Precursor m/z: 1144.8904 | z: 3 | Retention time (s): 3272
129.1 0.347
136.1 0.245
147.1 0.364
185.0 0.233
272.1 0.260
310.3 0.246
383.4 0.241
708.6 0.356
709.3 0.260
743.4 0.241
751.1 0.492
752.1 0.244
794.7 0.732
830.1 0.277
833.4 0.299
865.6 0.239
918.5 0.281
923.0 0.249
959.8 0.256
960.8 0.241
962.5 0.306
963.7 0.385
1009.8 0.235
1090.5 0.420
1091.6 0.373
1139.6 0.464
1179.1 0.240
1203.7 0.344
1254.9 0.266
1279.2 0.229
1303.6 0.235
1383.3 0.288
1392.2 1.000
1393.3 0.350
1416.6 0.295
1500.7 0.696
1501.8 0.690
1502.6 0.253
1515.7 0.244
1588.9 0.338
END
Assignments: {"147.1": "y1", "310.3": "y2", "833.4": "y7", "962.5": "y8", "1090.5": "y9", "1203.7": "y10", "1500.7": "y13", "751.1": "y13^2+", "794.7": "y14^2+", "830.1": "y15^2+", "865.6": "y16^2+", "959.8": "y18^2+", "1303.6": "b13", "1416.6": "b14", "1515.7": "b15", "129.1": "y1-H2O", "136.1": "immonium Y", "1501.8": "y13 isotope"}
Assignment: SSSSSSQPEHSAMLVSTAASPSLIKETTTGYYK [90%]
Calculated mass: 3431.6402 Da
Explained intensity: 49%
From protein: Lamina-associated polypeptide 2, isoform alpha (TMPO, P42166)
Location: 291-323
Organism: Homo sapiens
Residues whose order the peaks leave open: S1-M13, S16-T17, P21-L23, T27-Y31

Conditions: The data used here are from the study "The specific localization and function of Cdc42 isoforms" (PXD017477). Material from Homo sapiens was analysed. Sample conditions: strain: HEK; material: cell lysate; extract: GFP-Trap immunoprecipitation, on-bead trypsin/LysC digest; time: 2 days after transfection. Protease used: trypsin. Mass spectrometer Orbitrap Fusion, fragmentation HCD. Expect fragment mass errors of up to 0.5 m/z.